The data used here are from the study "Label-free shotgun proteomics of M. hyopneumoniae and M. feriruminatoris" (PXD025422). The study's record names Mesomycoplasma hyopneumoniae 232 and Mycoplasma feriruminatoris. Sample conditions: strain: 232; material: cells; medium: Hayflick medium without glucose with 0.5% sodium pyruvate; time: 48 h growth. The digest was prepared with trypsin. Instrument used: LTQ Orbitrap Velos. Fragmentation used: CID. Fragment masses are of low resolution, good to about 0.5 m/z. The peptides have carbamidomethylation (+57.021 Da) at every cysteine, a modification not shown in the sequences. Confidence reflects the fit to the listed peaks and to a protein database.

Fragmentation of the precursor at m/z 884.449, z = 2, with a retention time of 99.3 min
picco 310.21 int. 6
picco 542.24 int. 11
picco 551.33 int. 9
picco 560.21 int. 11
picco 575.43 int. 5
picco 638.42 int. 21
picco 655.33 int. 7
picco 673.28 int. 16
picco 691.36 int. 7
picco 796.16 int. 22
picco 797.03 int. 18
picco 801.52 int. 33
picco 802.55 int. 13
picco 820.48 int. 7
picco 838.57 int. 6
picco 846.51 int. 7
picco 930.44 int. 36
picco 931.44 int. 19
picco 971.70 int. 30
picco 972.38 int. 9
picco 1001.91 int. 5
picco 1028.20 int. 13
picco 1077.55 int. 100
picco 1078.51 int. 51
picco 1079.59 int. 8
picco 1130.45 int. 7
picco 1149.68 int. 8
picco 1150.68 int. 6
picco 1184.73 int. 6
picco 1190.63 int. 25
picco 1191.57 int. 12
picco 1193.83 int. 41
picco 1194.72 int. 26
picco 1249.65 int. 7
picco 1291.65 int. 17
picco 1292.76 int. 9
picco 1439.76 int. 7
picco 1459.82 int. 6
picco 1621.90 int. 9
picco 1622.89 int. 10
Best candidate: LSEFTIFEYSQLYK
Confidence: very strong, 99%
Mods: none
Molecular formula: C85H122N16O25
Calculated mass: 1766.8767 Da
Matched intensity: 64%
Source protein: DNA-directed RNA polymerase subunit beta' (rpoC, Q5ZZS2)
Species: Mesomycoplasma hyopneumoniae
Precursor neutral mass: 1766.883 Da
Residues the ladder does not order: L1-F4, Q11-L12
Explained peaks: y2 = 310.21; y4 = 551.33; b5-H2O = 560.21; y5 = 638.42; b6-H2O = 673.28; b6 = 691.36; y6 = 801.52; y6 M+1 = 802.55; b7-H2O = 820.48; b7 = 838.57; y7 = 930.44; y7 M+1 = 931.44; y8 = 1077.55; y8 M+1 = 1078.51; b9 = 1130.45; y9 = 1190.63; y9 M+1 = 1191.57; y10 = 1291.65; y10 M+1 = 1292.76; b13 = 1621.90; b13 M+1 = 1622.89